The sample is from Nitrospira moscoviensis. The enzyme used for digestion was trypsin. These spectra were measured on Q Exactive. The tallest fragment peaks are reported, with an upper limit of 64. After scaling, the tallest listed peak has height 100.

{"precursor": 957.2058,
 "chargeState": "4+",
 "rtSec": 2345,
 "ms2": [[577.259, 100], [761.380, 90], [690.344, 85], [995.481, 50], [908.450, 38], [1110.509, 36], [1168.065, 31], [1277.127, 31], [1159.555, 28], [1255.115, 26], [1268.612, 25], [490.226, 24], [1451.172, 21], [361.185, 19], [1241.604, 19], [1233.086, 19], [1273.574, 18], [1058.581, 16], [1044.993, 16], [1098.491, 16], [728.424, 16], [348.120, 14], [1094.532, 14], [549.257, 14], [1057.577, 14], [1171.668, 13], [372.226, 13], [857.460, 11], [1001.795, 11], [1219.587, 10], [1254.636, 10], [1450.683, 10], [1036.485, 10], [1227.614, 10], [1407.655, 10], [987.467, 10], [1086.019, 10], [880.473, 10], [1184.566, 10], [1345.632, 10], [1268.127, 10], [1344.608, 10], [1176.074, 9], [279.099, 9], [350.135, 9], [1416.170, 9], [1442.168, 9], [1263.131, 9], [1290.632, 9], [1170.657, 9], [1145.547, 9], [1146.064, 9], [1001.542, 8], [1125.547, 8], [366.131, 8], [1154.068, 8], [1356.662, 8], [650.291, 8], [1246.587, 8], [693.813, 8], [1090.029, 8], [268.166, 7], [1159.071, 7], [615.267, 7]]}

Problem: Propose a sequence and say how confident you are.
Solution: QMEEIRAEQMASATAGLRDVFFAYDSFAISEEGR 99%

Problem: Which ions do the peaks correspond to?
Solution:
int. YD: 279.10
int. YDS-H2O: 348.12
int. AYD: 350.14
y3: 361.19
int. YDS: 366.13
y4: 490.23
b9-H2O++: 549.26
y5: 577.26
b10-NH3++: 615.27
b11-H2O++: 650.29
y6: 690.34
b12-H2O++: 693.81
y7: 761.38
y8: 908.45
b8: 987.47
y9: 995.48
b19-NH3++: 1036.49
b19++: 1044.99
b20-NH3++: 1086.02
y19++: 1090.03
b20++: 1094.53
b9-NH3: 1098.49
y10: 1110.51
y20++: 1125.55
b21-NH3++: 1159.56
b21++: 1168.07
y21++: 1176.07
b22-NH3++: 1233.09
b22++: 1241.60
y23-NH3++: 1246.59
y23++: 1255.12
b23-NH3++: 1268.61
y11: 1273.57
b23++: 1277.13
y24++: 1290.63
y12: 1344.61
b25-NH3++: 1407.66
b25++: 1416.17
b26-H2O++: 1450.68
b26-NH3++: 1451.17

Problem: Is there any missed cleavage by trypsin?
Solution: 2 left uncut: after R6 and R18.

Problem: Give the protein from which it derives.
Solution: Peptidoglycan-associated protein (pal, A0A0K2GHI3), residues 121 to 154.

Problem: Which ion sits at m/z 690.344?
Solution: Peak m/z 690.344 -> y6: the last 6 residues (ISEEGR), charge 1+.

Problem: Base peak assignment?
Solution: m/z 577.259: y5, the last 5 residues (SEEGR), charge 1+.